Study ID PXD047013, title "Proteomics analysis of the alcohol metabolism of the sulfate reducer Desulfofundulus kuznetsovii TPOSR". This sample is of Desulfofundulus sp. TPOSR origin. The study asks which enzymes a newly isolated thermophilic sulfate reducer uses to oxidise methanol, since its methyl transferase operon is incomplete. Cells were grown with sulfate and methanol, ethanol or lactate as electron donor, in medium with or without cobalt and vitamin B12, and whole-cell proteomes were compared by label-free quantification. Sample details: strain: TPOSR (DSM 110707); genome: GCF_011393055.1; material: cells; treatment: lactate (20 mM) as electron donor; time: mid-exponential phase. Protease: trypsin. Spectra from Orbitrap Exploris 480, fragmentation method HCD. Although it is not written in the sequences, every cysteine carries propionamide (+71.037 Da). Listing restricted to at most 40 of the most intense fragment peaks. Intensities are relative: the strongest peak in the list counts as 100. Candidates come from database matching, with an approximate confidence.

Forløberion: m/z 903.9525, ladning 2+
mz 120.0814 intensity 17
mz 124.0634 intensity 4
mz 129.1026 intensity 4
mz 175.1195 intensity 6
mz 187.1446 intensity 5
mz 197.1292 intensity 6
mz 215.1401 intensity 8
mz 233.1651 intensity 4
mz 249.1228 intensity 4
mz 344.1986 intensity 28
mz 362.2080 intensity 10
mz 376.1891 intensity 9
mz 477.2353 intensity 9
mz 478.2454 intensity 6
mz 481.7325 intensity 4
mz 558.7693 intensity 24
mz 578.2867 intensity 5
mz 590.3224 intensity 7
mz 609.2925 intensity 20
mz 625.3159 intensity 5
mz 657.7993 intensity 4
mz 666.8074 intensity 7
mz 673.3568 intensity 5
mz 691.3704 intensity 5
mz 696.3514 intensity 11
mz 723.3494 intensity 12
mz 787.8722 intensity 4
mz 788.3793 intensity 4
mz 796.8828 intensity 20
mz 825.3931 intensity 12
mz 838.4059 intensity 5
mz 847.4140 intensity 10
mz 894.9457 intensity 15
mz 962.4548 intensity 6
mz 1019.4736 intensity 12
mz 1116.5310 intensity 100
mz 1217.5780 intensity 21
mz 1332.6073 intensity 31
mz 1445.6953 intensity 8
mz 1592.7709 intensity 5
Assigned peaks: 120.0814 = imm. F | 175.1195 = y1 | 187.1446 = a2 | 197.1292 = b2-H2O | 215.1401 = b2 | 249.1228 = internal TF | 344.1986 = b3-H2O | 362.2080 = b3 | 376.1891 = internal FLD | 477.2353 = internal TFLD | 478.2454 = y4 | 481.7325 = y8 2+ | 558.7693 = y10 2+ | 590.3224 = b5 | 609.2925 = y11 2+ | 625.3159 = y5 | 657.7993 = y12-H2O 2+ | 666.8074 = y12 2+ | 673.3568 = b6-H2O | 691.3704 = b6 | 696.3514 = y6 | 723.3494 = y13 2+ | 787.8722 = y14-H2O 2+ | 788.3793 = y14-H2O 2+ isotope | 796.8828 = y14 2+ | 825.3931 = y7 | 838.4059 = y15-H2O 2+ | 847.4140 = y15 2+ | 894.9457 = precursor-H2O 2+ | 962.4548 = y8 | 1019.4736 = y9 | 1116.5310 = y10 | 1217.5780 = y11 | 1332.6073 = y12 | 1445.6953 = y13 | 1592.7709 = y14
Possible peptides:
  ITFLDTPGHEAFTAMR - 99%
Elemental formula: C81H123N21O24S
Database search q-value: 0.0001